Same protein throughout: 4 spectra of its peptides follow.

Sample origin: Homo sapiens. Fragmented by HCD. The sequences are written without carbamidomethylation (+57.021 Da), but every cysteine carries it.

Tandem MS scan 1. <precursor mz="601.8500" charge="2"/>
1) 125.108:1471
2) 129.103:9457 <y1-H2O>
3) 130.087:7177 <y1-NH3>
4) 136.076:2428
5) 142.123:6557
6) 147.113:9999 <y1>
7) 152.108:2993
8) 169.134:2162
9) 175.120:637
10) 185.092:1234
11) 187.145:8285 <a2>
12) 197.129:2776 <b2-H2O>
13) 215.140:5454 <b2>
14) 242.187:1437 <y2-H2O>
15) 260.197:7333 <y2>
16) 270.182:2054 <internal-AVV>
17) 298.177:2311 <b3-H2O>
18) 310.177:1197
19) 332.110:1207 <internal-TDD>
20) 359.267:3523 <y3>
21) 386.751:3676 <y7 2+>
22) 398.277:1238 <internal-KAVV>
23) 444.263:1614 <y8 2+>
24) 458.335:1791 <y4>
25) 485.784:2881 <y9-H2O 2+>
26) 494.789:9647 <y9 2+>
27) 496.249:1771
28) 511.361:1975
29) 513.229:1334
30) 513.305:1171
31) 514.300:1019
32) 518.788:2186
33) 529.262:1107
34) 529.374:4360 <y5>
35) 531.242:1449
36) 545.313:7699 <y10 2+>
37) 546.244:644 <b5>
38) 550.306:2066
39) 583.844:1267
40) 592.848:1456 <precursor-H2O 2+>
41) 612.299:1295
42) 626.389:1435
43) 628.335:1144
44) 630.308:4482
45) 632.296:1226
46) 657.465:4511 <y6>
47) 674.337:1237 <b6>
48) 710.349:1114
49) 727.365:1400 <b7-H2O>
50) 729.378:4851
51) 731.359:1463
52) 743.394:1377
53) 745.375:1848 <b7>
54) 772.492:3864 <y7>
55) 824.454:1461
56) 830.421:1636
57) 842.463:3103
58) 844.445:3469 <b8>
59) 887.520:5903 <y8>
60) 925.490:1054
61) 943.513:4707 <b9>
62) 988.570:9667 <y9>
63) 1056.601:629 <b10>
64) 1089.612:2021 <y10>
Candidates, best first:
- LTTDDKAVVLK | high, 90%

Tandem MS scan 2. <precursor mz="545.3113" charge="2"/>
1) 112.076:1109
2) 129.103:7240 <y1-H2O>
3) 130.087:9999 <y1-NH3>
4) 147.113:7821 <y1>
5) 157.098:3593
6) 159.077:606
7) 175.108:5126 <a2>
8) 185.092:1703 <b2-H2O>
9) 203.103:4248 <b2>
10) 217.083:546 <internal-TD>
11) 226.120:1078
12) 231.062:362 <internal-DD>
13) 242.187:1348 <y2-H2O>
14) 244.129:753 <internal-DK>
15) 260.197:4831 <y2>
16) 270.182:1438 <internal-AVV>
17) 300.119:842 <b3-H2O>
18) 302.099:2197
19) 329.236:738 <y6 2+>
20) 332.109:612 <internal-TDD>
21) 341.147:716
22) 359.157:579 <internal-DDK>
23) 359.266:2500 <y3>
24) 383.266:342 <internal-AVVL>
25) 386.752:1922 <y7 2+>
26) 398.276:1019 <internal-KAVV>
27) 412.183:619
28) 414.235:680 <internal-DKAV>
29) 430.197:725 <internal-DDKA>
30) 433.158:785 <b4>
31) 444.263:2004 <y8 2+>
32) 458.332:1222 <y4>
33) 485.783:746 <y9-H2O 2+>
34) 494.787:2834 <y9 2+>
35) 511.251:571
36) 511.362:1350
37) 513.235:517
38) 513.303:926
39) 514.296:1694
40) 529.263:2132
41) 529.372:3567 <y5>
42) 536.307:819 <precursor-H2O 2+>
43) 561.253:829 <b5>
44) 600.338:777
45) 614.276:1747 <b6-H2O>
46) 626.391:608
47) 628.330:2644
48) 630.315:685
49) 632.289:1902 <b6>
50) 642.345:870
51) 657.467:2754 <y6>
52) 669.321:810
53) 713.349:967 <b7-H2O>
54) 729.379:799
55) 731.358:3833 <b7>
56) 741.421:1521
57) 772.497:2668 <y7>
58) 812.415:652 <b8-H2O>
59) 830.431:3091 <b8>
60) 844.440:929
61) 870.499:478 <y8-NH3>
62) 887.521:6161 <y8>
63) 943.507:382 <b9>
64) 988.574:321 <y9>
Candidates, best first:
- TTDDKAVVLK | very high, 99%

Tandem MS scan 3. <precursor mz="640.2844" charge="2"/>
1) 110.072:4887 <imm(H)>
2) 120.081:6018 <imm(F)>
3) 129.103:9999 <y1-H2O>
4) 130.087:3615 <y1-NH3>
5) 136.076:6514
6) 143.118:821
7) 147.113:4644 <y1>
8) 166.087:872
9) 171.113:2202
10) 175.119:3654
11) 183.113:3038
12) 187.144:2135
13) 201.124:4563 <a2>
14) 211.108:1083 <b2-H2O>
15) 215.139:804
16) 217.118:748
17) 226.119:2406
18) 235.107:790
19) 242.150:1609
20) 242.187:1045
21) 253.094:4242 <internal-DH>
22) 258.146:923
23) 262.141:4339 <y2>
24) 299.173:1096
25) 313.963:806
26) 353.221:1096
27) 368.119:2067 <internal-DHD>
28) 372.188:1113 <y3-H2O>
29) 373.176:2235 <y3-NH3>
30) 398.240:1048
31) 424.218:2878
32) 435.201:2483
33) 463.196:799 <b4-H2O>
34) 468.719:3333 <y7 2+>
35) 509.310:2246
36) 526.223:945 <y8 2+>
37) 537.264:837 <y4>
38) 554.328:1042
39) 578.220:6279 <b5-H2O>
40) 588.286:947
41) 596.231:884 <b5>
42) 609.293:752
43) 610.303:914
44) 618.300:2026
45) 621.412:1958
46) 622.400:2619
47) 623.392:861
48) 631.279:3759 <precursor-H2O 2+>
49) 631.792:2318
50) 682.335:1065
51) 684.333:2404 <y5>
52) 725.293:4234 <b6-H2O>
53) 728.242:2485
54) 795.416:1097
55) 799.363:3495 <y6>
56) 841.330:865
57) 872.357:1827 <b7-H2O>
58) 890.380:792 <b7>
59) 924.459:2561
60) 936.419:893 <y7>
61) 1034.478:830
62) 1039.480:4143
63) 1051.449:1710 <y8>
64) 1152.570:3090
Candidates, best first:
- EVDHDFFQDK | very high, 99%

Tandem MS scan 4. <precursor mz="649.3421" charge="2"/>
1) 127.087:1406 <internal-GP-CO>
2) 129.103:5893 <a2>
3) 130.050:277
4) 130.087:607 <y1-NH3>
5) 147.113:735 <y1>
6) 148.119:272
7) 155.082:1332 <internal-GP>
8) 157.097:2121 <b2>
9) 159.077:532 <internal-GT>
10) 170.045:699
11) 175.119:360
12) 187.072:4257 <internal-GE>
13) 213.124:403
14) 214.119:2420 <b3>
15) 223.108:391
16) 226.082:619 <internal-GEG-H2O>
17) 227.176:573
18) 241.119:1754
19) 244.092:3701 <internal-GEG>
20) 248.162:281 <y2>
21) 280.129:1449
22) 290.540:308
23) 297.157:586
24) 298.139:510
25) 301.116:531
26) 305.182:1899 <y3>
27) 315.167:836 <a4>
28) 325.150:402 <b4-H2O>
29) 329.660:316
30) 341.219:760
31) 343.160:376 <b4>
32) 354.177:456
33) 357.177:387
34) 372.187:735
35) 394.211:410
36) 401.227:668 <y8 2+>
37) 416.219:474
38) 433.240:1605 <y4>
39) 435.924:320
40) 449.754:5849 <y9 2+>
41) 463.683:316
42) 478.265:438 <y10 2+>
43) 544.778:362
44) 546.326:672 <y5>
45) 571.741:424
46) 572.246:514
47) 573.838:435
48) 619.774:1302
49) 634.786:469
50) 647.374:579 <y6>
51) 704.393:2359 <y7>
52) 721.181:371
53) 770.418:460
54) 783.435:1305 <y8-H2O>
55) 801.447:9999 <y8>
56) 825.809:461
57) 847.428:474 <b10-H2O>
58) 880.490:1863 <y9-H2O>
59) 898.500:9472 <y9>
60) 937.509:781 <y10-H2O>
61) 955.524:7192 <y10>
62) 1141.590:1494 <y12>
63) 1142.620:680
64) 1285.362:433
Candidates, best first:
- GVGEGPPGTLQGTK | very high, 99%

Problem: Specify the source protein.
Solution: FAD-dependent oxidoreductase domain-containing protein 1 (FOXRED1, Q96CU9).

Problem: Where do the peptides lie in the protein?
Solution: LTTDDKAVVLK (254-264), TTDDKAVVLK (255-264), GVGEGPPGTLQGTK (303-316), EVDHDFFQDK (377-386).

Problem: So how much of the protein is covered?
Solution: Sequence coverage is 7% (35 of 486 residues).